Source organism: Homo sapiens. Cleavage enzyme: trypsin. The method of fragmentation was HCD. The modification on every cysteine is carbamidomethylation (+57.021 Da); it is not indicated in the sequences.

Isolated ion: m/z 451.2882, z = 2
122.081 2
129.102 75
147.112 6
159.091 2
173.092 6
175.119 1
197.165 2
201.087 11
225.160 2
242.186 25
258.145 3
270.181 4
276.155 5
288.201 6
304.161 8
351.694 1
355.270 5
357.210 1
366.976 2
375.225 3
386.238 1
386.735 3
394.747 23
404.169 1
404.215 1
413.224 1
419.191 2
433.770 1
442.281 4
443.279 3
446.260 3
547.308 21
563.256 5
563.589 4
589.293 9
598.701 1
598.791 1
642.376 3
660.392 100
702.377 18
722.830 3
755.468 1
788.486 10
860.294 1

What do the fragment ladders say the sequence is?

For precursor m/z 451.2882 and charge 2+: neutral mass 900.562 Da.

Here is the y series, read from the C-terminus and starting from water plus a proton (19.018):
y1 147.112: +128.094 = K
y2 276.155: +129.043 = E
y3 375.225: +99.070 = V
y4 446.260: +71.035 = A
y5 547.308: +101.048 = T
y6 660.392: +113.084 = L/I
y7 788.486: +128.094 = K
Spacing between the final y ion and MH+: 113.08 = L/I

The b series goes from the N-terminus, and its starting value is a proton (1.007):
b2 242.186: +241.179 = maybe K + L/I; order not shown
b3 355.270: +113.084 = L/I
b ion 755.468: +400.198 = an unread stretch
Subtracting water and the last b ion from MH+: 128.09 = K

Calculated mass 900.564 Da; matched peptide LKLTAVEK. The mass differences alone cannot distinguish L from I.

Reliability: 99%
What each peak is: y_1-H2O = 129.102; y_1 = 147.112; int. TA = 173.092; b_2-NH3 = 225.160; b_2 = 242.186; y_2-H2O = 258.145; y_2 = 276.155; b_3 = 355.270; y_3-H2O = 357.210; y_3 = 375.225; y_7^2+ = 394.747; precursor-H2O^2+ = 442.281; y_4 = 446.260; y_5 = 547.308; y_6-H2O = 642.376; y_6 = 660.392; b_7 = 755.468; y_7 = 788.486